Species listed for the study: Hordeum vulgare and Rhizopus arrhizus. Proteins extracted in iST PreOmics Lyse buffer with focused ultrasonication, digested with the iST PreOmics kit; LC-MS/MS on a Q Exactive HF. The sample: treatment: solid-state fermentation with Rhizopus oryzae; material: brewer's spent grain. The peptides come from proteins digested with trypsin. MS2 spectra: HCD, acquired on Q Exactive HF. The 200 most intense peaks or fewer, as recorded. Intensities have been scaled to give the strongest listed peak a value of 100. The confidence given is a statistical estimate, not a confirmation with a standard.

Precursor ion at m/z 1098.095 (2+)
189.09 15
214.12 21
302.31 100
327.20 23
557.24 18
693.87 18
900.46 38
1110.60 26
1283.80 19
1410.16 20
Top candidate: NVIIATGSEVTPIPGIEIDEK
Confidence in the match: tentative, 60%
Alternatives: anything else [tentative, 40%]
Precursor neutral mass: 2194.175 Da
Marked peaks:
214.12,b2
327.20,b3
900.46,y8
1110.60,y10